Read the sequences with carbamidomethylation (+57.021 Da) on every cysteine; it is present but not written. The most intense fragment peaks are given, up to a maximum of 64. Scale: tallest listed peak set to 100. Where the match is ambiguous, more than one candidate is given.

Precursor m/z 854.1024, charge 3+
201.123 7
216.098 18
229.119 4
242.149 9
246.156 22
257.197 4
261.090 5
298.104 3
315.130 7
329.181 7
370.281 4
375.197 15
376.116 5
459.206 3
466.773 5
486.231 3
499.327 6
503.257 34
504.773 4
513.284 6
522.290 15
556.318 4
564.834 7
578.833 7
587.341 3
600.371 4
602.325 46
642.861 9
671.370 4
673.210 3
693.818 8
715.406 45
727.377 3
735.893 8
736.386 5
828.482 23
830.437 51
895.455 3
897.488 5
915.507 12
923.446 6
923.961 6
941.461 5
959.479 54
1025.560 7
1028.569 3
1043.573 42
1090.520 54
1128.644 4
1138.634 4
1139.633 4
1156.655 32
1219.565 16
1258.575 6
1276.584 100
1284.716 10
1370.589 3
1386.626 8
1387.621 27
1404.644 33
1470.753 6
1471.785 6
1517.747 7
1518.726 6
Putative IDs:
#1 KKLETDISQIQGEMEDIVQEAR: 0.99
Theoretical neutral mass: 2559.2850 Da
Precursor error: +0.1 ppm
Residues whose order the peaks leave open: D6-I7, A21-R22
Ions assigned: int IS = 201.123, int SQ = 216.098, int DI = 229.119, int QI = 242.149, y2+ = 246.156, b2+ = 257.197, int EM = 261.090, int QGE = 315.130, int ISQ = 329.181, b3+ = 370.281, y3+ = 375.197, int MED = 376.116, int LETD = 459.206, y4-NH3+ = 486.231, b4+ = 499.327, y4+ = 503.257, b9-H2O++ = 513.284, b9++ = 522.290, b10++ = 578.833, b5+ = 600.371, y5+ = 602.325, b11++ = 642.861, b12++ = 671.370, y12-H2O++ = 693.818, b13-NH3++ = 727.377, b13++ = 735.893, b7+ = 828.482, y7+ = 830.437, b8+ = 915.507, b16++ = 923.446, y8-H2O+ = 941.461, y8+ = 959.479, b9-H2O+ = 1025.560, b9+ = 1043.573, y9+ = 1090.520, b10-NH3+ = 1139.633, b10+ = 1156.655, y10+ = 1219.565, y11-H2O+ = 1258.575, y11+ = 1276.584, b11+ = 1284.716, y12-H2O+ = 1386.626, y12-NH3+ = 1387.621, y12+ = 1404.644

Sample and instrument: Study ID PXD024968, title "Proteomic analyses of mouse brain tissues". Source species: Mus musculus. Protease for the digest: trypsin. Tandem mass spectra were obtained on Q Exactive HF by means of HCD fragmentation.